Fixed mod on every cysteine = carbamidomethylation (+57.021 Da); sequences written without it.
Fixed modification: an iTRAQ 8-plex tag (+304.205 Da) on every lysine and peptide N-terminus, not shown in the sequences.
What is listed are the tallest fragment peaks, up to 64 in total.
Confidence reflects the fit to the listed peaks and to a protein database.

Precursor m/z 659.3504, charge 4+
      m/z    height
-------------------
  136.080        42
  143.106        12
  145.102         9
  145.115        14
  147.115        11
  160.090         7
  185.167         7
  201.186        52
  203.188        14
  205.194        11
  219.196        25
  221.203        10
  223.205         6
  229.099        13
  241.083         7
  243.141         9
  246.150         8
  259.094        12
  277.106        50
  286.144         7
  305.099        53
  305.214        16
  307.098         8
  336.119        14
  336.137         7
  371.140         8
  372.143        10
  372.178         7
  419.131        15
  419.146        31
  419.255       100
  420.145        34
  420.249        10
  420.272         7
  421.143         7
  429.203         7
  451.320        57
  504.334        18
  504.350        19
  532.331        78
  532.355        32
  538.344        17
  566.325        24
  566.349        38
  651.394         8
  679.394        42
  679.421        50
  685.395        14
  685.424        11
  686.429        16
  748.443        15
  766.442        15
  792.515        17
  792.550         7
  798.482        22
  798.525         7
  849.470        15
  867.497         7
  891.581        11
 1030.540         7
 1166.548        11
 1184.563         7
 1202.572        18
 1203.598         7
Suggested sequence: NLFSTYGDLEEAVVILDK [99%]
Modified residues: only the fixed ones | Calculated mass: 2633.4414 Da | Precursor mass error: -26.1 ppm | Matched intensity: 38% | Bonds covered: 10 of 17 | Precursor neutral mass: 2633.372 Da | Residues whose order the peaks leave open: G7-V13
Ions assigned: 419.255 b1; 532.331 b2; 451.320 y1; 679.421 b3; 566.349 y2; 504.350 a2; 792.515 y4; 305.214 tag ion; 748.443 b4-H2O; 766.442 b4; 849.470 b5-H2O; 336.119 internal-YGD; 891.581 y5; 651.394 y9-H2O^2; 1030.540 b6; 372.178 internal-LEE; 867.497 b5

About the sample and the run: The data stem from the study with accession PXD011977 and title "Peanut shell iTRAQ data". Species: Arachis hypogaea. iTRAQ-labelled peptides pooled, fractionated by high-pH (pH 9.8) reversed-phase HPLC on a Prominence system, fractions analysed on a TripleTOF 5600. Sample conditions: run type: fraction series; material: shell; extract: high-pH reversed-phase peptide fraction; itraq channels: mixed treatment conditions. Proteolysis: trypsin. Source instrument: TripleTOF 5600.